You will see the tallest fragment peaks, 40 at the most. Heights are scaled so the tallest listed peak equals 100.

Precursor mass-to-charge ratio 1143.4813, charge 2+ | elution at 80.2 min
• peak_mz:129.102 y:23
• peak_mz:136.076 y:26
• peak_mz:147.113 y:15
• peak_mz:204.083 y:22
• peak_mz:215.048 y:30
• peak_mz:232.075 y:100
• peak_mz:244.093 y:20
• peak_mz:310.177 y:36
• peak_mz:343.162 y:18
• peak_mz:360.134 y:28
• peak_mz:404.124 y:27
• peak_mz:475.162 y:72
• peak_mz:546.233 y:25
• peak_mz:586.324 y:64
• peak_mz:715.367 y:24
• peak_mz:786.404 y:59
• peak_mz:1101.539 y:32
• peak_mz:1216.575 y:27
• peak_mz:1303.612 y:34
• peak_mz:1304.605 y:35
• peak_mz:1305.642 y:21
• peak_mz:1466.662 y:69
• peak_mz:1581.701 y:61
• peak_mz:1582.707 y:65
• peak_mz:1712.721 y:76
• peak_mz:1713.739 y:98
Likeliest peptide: AC(+57.02)QDVMDYSDTDVAEYLYK (confidence 99%)
PTMs: carbamidomethylation on C2 | Elemental formula: C98H144N22O37S2 | Error: -1.0 ppm | Explained intensity: 78% | Cleavages seen: 13 of 18 | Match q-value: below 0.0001 | Measured neutral mass: 2284.948 Da
Ions assigned:
• peak_mz:129.102 y:23 ion:y1-H2O+
• peak_mz:136.076 y:26 ion:Imm-Y
• peak_mz:147.113 y:15 ion:y1+
• peak_mz:204.083 y:22 ion:a2+
• peak_mz:215.048 y:30 ion:unassigned
• peak_mz:232.075 y:100 ion:b2+
• peak_mz:244.093 y:20 ion:internal QD
• peak_mz:310.177 y:36 ion:y2+
• peak_mz:343.162 y:18 ion:internal QDV
• peak_mz:360.134 y:28 ion:b3+
• peak_mz:404.124 y:27 ion:internal C(+57.02)QD
• peak_mz:475.162 y:72 ion:b4+
• peak_mz:546.233 y:25 ion:unassigned
• peak_mz:586.324 y:64 ion:y4+
• peak_mz:715.367 y:24 ion:y5+
• peak_mz:786.404 y:59 ion:y6+
• peak_mz:1101.539 y:32 ion:y9+
• peak_mz:1216.575 y:27 ion:y10+
• peak_mz:1303.612 y:34 ion:y11+
• peak_mz:1304.605 y:35 ion:y11+ isotope
• peak_mz:1305.642 y:21 ion:unassigned
• peak_mz:1466.662 y:69 ion:y12+
• peak_mz:1581.701 y:61 ion:y13+
• peak_mz:1582.707 y:65 ion:y13+ isotope
• peak_mz:1712.721 y:76 ion:unassigned
• peak_mz:1713.739 y:98 ion:unassigned

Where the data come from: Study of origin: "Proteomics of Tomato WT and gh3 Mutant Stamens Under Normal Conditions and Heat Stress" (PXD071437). The biological material was derived from Solanum lycopersicum. Recorded for this sample: strain: Micro-Tom; material: stamens from 10 mm floral buds. The protein sample was treated with trypsin for digestion. Instrument for these spectra: Q Exactive.